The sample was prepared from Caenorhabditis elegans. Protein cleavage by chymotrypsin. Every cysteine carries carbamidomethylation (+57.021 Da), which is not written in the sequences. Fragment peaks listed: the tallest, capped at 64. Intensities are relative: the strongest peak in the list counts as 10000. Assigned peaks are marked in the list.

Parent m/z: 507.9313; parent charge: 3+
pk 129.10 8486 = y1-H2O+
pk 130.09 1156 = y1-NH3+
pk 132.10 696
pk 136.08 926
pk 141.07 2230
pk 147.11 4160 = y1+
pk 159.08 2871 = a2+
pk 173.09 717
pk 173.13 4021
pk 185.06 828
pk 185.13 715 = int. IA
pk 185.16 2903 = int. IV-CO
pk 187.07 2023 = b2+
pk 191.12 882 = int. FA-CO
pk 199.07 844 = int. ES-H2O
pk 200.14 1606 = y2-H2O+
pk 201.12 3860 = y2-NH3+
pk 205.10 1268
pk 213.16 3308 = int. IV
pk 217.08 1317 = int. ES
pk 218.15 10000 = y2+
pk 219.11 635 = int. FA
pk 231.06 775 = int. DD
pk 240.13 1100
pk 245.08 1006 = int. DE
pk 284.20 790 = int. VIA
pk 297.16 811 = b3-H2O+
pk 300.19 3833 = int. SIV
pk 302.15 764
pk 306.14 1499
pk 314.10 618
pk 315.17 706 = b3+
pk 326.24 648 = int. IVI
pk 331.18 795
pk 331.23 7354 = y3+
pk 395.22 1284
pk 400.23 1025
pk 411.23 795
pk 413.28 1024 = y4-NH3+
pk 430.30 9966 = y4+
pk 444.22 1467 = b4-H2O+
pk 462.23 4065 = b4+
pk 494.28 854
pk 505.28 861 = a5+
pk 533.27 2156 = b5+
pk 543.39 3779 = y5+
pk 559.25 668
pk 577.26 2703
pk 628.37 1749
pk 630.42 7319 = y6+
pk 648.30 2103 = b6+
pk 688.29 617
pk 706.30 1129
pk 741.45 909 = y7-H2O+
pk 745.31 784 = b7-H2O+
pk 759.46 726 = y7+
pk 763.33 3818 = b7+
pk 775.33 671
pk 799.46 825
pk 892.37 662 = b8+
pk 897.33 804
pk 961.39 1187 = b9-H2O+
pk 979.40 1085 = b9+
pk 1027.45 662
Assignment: GEKFADDESIVIAK [99%]
PTMs: none | Elemental formula: C67H108N16O24 | Calculated monoisotopic mass: 1520.7722 Da | Mass error: -0.1 ppm | Bonds covered: 12 of 13 | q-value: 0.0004 | Protein match: Protein disulfide-isomerase 2 (pdi-2, Q17770) | Protein positions: 407-420 | Taxon: Caenorhabditis elegans | Measured neutral mass: 1520.772 Da | Residues the ladder does not order: G1-E2